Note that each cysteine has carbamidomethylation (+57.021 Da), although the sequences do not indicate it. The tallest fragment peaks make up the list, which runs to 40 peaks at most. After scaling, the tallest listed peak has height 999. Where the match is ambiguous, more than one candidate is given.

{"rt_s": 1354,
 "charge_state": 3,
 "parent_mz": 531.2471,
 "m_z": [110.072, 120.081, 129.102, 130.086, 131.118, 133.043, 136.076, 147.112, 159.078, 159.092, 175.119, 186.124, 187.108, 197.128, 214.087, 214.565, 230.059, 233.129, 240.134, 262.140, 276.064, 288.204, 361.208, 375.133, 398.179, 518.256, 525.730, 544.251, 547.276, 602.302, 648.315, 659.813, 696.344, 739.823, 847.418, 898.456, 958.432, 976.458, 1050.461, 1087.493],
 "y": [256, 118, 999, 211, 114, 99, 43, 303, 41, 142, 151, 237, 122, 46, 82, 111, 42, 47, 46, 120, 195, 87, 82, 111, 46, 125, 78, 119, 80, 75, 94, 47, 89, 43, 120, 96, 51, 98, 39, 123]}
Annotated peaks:
y1	147.112
y2	262.140
y3	361.208
y5	547.276
y8	847.418
y9	976.458
y11^2	602.302
y12^2	659.813
y13^2	739.823
y1-H2O	129.102
y1-NH3	130.086
y9-H2O	958.432
y10-NH3	1087.493
y10-NH3^2	544.251
int CDV	375.133
C(cam) immonium	133.043
Proposed sequence: ICDVQEGDKADVDK
Assignment confidence: 99%
Runners-up: nothing close
Elemental formula: C64H106N18O27S
Calculated mass: 1590.7196 Da
Intensity explained: 52%
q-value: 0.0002
Taxon: Dreissena polymorpha
Precursor neutral mass: 1590.719 Da
Residues the ladder does not order: V4-Q5, G7-K9, A10-D11

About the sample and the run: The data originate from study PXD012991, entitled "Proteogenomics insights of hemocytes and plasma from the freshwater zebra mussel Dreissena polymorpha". Organism: Dreissena polymorpha. Protein cleavage by trypsin. Instrument: Q Exactive.